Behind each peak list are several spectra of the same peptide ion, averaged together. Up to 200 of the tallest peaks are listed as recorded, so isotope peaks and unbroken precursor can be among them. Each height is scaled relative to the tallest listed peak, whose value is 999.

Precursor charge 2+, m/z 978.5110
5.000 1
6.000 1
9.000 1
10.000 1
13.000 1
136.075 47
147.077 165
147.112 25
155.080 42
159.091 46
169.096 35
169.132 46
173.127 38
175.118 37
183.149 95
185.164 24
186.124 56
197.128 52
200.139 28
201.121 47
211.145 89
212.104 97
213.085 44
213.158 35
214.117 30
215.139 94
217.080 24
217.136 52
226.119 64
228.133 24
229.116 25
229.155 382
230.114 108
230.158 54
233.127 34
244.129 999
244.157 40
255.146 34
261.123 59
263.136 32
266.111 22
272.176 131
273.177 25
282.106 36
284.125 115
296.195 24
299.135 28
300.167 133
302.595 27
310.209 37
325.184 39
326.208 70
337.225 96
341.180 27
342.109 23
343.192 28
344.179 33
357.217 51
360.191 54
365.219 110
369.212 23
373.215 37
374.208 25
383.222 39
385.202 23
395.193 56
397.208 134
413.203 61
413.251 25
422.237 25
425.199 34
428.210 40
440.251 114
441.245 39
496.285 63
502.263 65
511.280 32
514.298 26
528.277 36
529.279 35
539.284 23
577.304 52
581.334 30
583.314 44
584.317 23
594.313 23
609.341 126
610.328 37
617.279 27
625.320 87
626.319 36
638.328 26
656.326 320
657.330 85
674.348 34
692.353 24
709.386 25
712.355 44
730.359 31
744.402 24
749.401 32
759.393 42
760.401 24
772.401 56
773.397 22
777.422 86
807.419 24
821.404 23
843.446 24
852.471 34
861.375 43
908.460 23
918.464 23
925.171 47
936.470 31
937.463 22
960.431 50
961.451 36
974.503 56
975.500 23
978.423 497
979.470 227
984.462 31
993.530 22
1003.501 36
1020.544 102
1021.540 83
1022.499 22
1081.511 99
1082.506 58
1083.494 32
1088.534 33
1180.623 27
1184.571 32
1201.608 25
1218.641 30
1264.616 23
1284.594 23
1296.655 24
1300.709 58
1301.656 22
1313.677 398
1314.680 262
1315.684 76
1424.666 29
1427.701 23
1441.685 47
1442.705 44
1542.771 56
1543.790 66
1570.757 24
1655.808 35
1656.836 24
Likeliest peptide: WLLTQ(+0.98)PEILMLDEPTR 0.95
Modified residues: deamidation on Q5; Elemental formula: C89H142N20O27S; Calculated monoisotopic mass: 1955.0074 Da; Explained intensity: 20%; Taxon: Escherichia coli; Stretches of unproven order: W1-L2, P6-I8, P14-T15
Assigned peaks: 175.118 [y1]; 373.215 [y3]; 502.263 [y4]; 617.279 [y5]; 730.359 [y6]; 861.375 [y7]; 974.503 [y8]; 1313.677 [y11]; 1543.790 [y13]; 772.401 [y13^2]; 1656.836 [y14]; 300.167 [b2]; 413.251 [b3]; 514.298 [b4]; 712.355 [y6-H2O]; 1296.655 [y11-NH3]; 1424.666 [y12-H2O]; 496.285 [b4-H2O]; 625.320 [b5-H2O]; 272.176 [a2]; 159.091 [immonium W]; 273.177 [a2 isotope]; 626.319 [b5-H2O isotope]; 975.500 [y8 isotope]; 1314.680 [y11 isotope]; 1315.684 [y11 2nd isotope]

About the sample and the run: In terms of species, the sample is from Escherichia coli. The data were collected using HCD fragmentation.